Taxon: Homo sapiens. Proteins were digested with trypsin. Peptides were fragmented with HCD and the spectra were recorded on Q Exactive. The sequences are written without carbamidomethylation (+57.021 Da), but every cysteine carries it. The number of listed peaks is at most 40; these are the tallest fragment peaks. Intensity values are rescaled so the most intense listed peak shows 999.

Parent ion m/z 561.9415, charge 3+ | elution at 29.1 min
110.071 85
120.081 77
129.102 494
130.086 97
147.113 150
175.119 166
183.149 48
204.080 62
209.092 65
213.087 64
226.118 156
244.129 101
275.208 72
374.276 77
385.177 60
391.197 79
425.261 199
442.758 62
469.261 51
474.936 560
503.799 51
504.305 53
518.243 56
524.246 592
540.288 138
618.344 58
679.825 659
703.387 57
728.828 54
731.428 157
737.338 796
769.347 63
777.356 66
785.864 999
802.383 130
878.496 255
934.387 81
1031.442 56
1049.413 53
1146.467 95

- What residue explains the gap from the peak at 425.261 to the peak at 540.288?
  The peaks are 115.027 apart, matching aspartate (D) with residue mass 115.027.

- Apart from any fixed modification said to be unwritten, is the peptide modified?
  No, nothing to report.

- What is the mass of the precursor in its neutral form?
  The neutral mass is 1682.803 Da, from (m/z − 1.00728) × 3.

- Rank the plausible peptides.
  IPDGERVDFDDIHR
Probability correct: 0.99

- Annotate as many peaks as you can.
  m/z 110.071: immonium H
m/z 120.081: immonium F
m/z 175.119: y1
m/z 183.149: a2
m/z 213.087: PD internal
m/z 425.261: y3
m/z 524.246: y13+++
m/z 540.288: y4
m/z 679.825: y11++
m/z 728.828: y12-NH3++
m/z 737.338: y12++
m/z 777.356: y13-NH3++
m/z 785.864: y13++
m/z 802.383: y6